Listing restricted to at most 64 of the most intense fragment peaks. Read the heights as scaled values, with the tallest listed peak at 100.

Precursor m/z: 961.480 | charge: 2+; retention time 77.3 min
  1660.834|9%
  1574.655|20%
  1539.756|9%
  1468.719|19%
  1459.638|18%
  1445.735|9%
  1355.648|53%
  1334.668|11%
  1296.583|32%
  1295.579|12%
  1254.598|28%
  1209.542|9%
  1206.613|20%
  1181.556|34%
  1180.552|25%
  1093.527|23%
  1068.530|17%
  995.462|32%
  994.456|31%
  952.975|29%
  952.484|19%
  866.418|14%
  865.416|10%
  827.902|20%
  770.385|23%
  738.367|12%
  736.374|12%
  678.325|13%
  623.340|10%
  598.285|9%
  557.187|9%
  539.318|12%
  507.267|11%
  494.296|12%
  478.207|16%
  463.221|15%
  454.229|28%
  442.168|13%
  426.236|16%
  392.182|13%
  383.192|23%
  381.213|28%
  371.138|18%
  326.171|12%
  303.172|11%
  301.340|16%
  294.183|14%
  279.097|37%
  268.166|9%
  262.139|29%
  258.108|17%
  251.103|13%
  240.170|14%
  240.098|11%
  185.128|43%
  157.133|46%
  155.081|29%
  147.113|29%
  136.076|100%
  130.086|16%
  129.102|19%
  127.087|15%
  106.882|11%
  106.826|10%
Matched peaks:
  127.087 a2
  129.102 y1-H2O
  130.086 y1-NH3
  136.076 immonium Y
  147.113 y1
  155.081 b2
  240.098 GEA-H2O internal
  240.170 a3
  251.103 YS internal
  258.108 GEA internal
  262.139 y2
  268.166 b3
  326.171 PID internal
  383.192 b4
  426.236 a5
  454.229 b5
  478.207 y4
  678.325 y6
  770.385 y14²⁺
  827.902 y15²⁺
  952.484 p-H2O²⁺
  952.975 p-NH3²⁺
  1068.530 y9
  1180.552 y10-NH3
  1181.556 y10-NH3 M+1
  1254.598 y11
  1355.648 y12
  1468.719 y13
  1539.756 y14
  1660.834 b16
Best hit: GPIDAITGEARYSLSEDK (99%)
Monoisotopic mass: 1920.9429 Da
Share of listed intensity explained: 53%
Bonds covered: 11 of 17
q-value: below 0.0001
Observed mass: 1920.945 Da
Order not shown by the fragments: G1-P2, G8-E9, A10-Y12, S13-L14, S15-E16
Probable co-eluting peptide: ALYDYDGQEQDELSFK (2+), giving b2 185.128, y2 294.183, y3 381.213, b4 463.221, y4 494.296, y5 623.340, y6 738.367, y8 995.462, y11 1295.579

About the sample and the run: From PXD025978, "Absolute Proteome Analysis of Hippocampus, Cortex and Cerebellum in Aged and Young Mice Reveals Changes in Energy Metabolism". Sample source (organism): Mus musculus. Conditions of this sample: strain: C57BL/10J; extract: SDS lysate, MED FASP LysC and trypsin digest. The sample was digested using trypsin. For these measurements the instrument was Q Exactive HF and fragmentation was done by HCD.